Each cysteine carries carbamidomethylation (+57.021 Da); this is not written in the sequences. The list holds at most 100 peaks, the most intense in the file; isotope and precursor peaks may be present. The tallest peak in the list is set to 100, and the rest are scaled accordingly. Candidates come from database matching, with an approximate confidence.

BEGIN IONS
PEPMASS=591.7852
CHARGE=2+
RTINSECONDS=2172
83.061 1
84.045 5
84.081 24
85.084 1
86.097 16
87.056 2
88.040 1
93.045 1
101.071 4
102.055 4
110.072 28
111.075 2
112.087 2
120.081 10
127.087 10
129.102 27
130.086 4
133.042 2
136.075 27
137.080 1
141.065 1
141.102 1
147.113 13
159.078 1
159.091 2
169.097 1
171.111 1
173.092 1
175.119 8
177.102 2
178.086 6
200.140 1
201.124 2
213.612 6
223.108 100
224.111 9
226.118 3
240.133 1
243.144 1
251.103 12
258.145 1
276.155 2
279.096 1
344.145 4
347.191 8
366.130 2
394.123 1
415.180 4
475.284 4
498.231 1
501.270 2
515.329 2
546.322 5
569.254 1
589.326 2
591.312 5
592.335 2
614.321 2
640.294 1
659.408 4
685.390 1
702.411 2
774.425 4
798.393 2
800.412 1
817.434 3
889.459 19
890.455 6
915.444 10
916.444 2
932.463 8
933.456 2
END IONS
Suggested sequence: SYDDLAK[Carbamyl]AEK
Conf.: 50%
Could also be: none close
Measured neutral mass: 1181.556 Da
Fragment ions: 84.045 (immonium E-18) | 84.081 (immonium K-17) | 85.084 (immonium K-17 isotope) | 86.097 (immonium L/I) | 88.040 (immonium D) | 102.055 (immonium E) | 129.102 (y1-18) | 130.086 (y1-17) | 136.075 (immonium Y) | 137.080 (immonium Y isotope) | 147.113 (y1) | 223.108 (a2) | 224.111 (a2 isotope) | 243.144 (int(AK[Carbamyl])) | 251.103 (b2) | 258.145 (y2-18) | 276.155 (y2) | 279.096 (int(YD)) | 344.145 (int(DDL)) | 347.191 (y3) | 366.130 (b3) | 394.123 (int(YDD)) | 415.180 (int(DDLA)) | 501.270 (y4-17) | 589.326 (y5) | 685.390 (y6-17) | 702.411 (y6) | 800.412 (y7-17) | 817.434 (y7) | 915.444 (y8-17) | 916.444 (y8-17 isotope) | 932.463 (y8)

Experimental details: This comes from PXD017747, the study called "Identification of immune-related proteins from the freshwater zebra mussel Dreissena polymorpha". The sample was taken from Dreissena polymorpha. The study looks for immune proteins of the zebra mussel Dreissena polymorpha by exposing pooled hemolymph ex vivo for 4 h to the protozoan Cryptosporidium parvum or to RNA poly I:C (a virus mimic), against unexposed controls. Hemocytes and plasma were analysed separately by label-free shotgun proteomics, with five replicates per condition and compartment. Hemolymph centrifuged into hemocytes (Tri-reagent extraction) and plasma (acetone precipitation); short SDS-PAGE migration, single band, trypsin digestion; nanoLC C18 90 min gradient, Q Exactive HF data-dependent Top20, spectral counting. The digestion used trypsin. For these measurements the instrument was Q Exactive HF.